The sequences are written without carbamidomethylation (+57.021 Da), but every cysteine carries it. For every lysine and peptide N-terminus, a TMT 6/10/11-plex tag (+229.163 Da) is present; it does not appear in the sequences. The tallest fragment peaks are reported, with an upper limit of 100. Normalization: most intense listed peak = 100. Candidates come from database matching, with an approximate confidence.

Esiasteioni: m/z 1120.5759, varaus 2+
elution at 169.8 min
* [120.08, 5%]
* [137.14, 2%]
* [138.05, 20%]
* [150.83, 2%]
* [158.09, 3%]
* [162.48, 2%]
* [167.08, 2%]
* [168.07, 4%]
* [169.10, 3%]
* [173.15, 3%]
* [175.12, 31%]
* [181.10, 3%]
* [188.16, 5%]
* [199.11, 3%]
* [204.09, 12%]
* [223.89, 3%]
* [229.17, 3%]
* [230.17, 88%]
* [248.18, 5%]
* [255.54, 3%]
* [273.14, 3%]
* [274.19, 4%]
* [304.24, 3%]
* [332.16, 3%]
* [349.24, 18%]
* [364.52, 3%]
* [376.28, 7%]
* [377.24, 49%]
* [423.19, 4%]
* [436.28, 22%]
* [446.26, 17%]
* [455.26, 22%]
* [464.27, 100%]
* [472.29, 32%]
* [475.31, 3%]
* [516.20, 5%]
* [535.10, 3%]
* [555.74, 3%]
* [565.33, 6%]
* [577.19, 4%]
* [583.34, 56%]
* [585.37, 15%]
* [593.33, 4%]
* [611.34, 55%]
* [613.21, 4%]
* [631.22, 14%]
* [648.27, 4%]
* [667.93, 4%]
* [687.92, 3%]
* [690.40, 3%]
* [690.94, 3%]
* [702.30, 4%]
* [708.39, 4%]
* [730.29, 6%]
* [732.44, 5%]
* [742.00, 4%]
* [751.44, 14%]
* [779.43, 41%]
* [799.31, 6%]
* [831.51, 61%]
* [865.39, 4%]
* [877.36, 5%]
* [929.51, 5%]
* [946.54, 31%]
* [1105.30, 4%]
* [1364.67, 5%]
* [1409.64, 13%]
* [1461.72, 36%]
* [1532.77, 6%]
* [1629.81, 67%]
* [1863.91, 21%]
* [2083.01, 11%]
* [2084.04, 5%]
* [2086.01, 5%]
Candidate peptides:
1. FSFPAPSSEDDVFIPTVR - very high
Mods: only the fixed ones
Chemical formula: C101[13C]4H155N22[15N]O31
Theoretical neutral mass: 2239.1364 Da
Bonds covered: 13 of 17
Protein match: Protein AHNAK2 (AHNAK2, Q8IVF2)
Species: Homo sapiens
Fragment matches: F immonium 120.08, y1-NH3 158.09, int(PA) 169.10, y1 175.12, int(PT-H2O) 181.10, int(PT) 199.11, cleaved tag 230.17, y2 274.19, int(SFP) 332.16, a1 349.24, b1 377.24, a2 436.28, b2-H2O 446.26, y4-NH3 455.26, b2 464.27, y4 472.29, int(PSSED) 516.20, a3 583.34, y5 585.37, b3-H2O 593.33, b3 611.34, int(PSSEDD) 631.22, b4 708.39, y6 732.44, a5 751.44, b5 779.43, y7 831.51, y8-NH3 929.51, y8 946.54, y12 1364.67, b11 1409.64, y13 1461.72, y14 1532.77, y15 1629.81, y17 1863.91

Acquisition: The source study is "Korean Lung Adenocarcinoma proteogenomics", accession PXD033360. Biological source: Homo sapiens. Conditions of this sample: material: lung tissue; clinical group: never-smoker lung adenocarcinoma without EGFR or ALK alteration; extract: tryptic peptides, high-pH reversed-phase fraction, global proteome; fraction: 3. Digestion: trypsin. Instrument used: Q Exactive. Fragmentation used: HCD.